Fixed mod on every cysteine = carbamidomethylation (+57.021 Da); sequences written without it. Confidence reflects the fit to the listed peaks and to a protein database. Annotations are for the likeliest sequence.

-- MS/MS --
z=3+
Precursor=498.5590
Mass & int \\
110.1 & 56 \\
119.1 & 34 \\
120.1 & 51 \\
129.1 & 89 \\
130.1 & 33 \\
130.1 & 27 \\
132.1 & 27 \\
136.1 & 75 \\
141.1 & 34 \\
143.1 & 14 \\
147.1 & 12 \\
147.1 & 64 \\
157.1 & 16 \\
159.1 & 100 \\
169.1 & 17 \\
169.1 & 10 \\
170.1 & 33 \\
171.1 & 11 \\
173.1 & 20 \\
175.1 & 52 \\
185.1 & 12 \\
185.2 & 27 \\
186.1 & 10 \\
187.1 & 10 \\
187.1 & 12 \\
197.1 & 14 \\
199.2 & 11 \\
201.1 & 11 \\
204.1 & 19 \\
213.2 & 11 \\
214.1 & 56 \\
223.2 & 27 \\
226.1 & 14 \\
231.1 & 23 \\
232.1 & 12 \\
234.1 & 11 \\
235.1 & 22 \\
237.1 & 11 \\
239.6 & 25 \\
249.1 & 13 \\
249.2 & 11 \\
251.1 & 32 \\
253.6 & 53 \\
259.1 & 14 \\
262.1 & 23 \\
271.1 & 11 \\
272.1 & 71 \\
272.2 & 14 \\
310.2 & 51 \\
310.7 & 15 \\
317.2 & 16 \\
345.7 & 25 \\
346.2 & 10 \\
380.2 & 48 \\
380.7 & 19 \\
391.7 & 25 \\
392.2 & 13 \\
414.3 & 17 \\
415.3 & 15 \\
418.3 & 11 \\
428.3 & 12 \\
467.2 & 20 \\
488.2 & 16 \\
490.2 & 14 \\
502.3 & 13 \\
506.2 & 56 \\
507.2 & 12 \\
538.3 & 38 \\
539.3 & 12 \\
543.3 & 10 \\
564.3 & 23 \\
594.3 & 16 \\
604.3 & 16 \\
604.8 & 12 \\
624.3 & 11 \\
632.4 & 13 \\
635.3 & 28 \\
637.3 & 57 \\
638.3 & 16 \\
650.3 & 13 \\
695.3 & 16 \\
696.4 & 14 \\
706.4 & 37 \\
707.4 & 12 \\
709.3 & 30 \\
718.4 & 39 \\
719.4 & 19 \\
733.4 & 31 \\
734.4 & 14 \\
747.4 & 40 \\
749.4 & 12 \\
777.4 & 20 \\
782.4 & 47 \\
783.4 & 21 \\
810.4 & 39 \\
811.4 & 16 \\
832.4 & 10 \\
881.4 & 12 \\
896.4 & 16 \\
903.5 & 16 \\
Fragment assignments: 147.1 y1, 317.2 y3, 418.3 y4, 538.3 y9^2+, 187.1 b2, 129.1 y1-18, 169.1 b2-18, 159.1 a2, 136.1 Imm-Y
Best hit: EGMTVT(+79.97)VYDTVAK - 0.40 / EGMT(+79.97)VTVYDTVAK - 0.35 / EGMTVTVY(+79.97)DTVAK - 0.15 / anything else - 0.10
Localization is not certain.
Precursor neutral mass: 1492.655 Da

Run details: The sample was obtained from Homo sapiens. Experimental condition: strain: MCF7; material: exosomes. Which instrument? Q Exactive. The fragment scans are low resolution (about ±0.5 m/z).